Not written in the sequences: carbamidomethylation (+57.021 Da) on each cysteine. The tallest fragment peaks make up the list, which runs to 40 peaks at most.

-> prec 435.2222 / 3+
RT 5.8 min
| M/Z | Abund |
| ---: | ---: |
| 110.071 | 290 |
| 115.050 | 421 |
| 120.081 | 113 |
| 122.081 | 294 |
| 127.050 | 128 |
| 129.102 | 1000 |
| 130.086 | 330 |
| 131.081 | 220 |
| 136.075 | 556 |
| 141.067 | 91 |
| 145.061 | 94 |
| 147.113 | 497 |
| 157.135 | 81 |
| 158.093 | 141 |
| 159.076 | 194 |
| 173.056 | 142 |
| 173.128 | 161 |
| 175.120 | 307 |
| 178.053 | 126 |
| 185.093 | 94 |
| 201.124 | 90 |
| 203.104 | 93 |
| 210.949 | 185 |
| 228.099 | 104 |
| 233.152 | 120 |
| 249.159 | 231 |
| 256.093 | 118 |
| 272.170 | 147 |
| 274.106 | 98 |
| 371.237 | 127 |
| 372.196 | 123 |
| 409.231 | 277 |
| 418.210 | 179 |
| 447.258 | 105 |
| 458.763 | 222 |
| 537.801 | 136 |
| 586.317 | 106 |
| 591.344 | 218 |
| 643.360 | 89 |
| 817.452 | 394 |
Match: GGDGTVGANKNSVK
How sure: probable
PTMs: none | Explained intensity: 40% | Cleavages seen: 6 of 13 | Peptide ends: one end was not made by the enzyme | Residues the ladder does not order: G4-T5, G7-K10, N11-V13
Marked peaks: 147.113 -> y(1); 447.258 -> y(4); 817.452 -> y(8); 409.231 -> y(8)++; 458.763 -> y(9)++; 537.801 -> y(11)++; 115.050 -> b(2); 129.102 -> y(1)-H2O; 130.086 -> y(1)-NH3

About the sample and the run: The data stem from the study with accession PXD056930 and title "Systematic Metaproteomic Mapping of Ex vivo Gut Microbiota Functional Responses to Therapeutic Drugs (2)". Conditions of this sample: organism: human gut metagenome; material: feces (ex vivo cultured gut microbiota). Proteolysis was carried out with trypsin. For these measurements the instrument was Orbitrap Exploris 480 and fragmentation was done by HCD.